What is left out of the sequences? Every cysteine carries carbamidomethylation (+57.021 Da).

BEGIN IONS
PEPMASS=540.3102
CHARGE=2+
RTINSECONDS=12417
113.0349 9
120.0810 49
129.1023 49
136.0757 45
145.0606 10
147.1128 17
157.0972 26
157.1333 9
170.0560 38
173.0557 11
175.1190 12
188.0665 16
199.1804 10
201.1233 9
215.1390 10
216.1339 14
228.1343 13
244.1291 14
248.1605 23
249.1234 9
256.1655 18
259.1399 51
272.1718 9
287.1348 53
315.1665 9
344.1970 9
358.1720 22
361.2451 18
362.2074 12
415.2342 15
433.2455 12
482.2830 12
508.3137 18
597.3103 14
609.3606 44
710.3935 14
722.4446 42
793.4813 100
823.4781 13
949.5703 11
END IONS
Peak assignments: 147.1128 y1, 248.1605 y2, 361.2451 y3, 508.3137 y4, 609.3606 y5, 722.4446 y6, 793.4813 y7, 949.5703 y9, 188.0665 b2, 287.1348 b3, 358.1720 b4, 129.1023 y1-H2O, 170.0560 b2-H2O, 259.1399 a3, 157.0972 internal GV, 215.1390 internal IT, 228.1343 internal GVA, 249.1234 internal TF, 344.1970 internal ITF-H2O, 362.2074 internal ITF, 433.2455 internal AITF, 120.0810 Imm-F
ID: [Carbamyl]-SGVAITFLTK
Confidence: secure
Modifications: carbamylation on the N-terminus; Elemental formula: C49H82N12O15; Share of listed intensity explained: 72%; From protein: Probable ATP-dependent RNA helicase DDX23 (DDX23, Q9BUQ8); Organism: Homo sapiens; Observed mass: 1078.606 Da; Residues the ladder does not order: none

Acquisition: Material from Homo sapiens was analysed. Sample details: material: cell line; strain: SNU119. enzyme=trypsin. Note that fragmentation was by HCD.